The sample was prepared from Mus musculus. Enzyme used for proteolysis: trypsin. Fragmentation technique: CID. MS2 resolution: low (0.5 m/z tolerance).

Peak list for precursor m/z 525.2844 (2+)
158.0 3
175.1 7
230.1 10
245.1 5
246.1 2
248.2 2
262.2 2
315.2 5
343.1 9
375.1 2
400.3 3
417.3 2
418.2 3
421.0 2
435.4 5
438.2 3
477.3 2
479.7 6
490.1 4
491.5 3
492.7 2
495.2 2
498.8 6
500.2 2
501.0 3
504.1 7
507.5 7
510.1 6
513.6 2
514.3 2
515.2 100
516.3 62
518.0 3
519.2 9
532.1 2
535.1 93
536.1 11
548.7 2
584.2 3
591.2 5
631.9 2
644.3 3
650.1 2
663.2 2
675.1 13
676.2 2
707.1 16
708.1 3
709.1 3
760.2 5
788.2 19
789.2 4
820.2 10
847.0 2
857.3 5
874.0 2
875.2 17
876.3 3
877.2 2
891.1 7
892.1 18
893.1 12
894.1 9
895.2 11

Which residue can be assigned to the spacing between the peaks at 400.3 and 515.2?
The spacing comes out at 114.9. That corresponds to aspartate (D), residue mass 115.0.

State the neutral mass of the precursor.
From (m/z − 1.00728) × 2 we get 1048.554 Da.

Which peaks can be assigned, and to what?
y1+ = 175.1; a1+ = 315.2; b1+ = 343.1; y3+ = 375.1; b2+ = 400.3; b3+ = 515.2; y4-NH3+ = 518.0; y4+ = 535.1; y4+ M+1 = 536.1; b4+ = 675.1; b4+ M+1 = 676.2; y6+ = 707.1; y6+ M+1 = 708.1; a5+ = 760.2; b5+ = 788.2; b5+ M+1 = 789.2; b6-H2O+ = 857.3; b6+ = 875.2; b6+ M+1 = 876.3

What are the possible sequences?
[+229.1629]-LGDC[+57.0215]ISR, confident